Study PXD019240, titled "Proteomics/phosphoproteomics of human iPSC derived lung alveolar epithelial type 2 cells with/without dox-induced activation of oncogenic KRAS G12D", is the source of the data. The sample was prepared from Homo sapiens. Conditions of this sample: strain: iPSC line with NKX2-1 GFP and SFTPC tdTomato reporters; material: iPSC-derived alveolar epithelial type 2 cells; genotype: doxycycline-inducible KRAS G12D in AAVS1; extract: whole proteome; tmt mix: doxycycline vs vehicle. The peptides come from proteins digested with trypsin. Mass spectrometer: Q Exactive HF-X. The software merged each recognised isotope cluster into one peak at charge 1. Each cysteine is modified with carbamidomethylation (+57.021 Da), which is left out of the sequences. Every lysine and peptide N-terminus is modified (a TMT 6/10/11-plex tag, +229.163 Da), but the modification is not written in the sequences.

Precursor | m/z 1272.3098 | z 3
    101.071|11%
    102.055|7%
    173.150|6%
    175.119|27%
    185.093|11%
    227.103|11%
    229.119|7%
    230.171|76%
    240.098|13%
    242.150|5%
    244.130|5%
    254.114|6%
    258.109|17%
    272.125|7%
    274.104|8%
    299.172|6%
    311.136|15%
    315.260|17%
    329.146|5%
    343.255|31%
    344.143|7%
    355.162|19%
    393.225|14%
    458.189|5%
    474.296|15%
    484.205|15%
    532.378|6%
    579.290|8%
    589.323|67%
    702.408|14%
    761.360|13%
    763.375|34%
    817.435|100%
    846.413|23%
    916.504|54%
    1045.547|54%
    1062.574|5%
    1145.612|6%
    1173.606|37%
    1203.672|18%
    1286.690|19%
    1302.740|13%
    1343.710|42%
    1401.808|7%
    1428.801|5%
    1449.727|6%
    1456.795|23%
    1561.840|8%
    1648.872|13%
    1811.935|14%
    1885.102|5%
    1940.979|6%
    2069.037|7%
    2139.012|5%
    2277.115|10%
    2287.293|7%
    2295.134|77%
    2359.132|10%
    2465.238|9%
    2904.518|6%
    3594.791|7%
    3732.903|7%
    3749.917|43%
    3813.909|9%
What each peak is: 175.119 y1+; 393.225 y3+; 579.290 y5+; 763.375 y7+; 2359.132 y18+; 343.255 b1+; 474.296 b2+; 589.323 b3+; 702.408 b4+; 817.435 b5+; 916.504 b6+; 1045.547 b7+; 1173.606 b8+; 1286.690 b9+; 1343.710 b10+; 1456.795 b11+; 846.413 y8-CH4SO+; 1203.672 y9-CH4SO+; 1302.740 y10-CH4SO+; 1401.808 y11-CH4SO+; 1561.840 y12-CH4SO+; 1648.872 y13-CH4SO+; 1811.935 y14-CH4SO+; 1940.979 y15-CH4SO+; 2069.037 y16-CH4SO+; 2295.134 y18-CH4SO+; 2465.238 y20-CH4SO+; 315.260 a1+; 1145.612 a8+; 1428.801 a11+; 185.093 PS internal; 227.103 PE internal; 229.119 DL internal; 240.098 EQ-H2O internal; 242.150 QL internal; 258.109 EQ internal; 274.104 SGE internal; 299.172 QLG internal; 355.162 PEQ internal; 484.205 PEQE internal; 101.071 Q immonium; 102.055 E immonium; 230.171 cleaved tag
What it could be:
1. LMDLDVEQLGIPEQEYSCVVKM[Oxidation]PSGEFAR [99%]
Monoisotopic mass: 3813.9033 Da
Precursor error: +1.1 ppm
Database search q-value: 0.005
Species: Homo sapiens
Residues the ladder does not order: P12-M22, P23-S24, G25-E26, F27-A28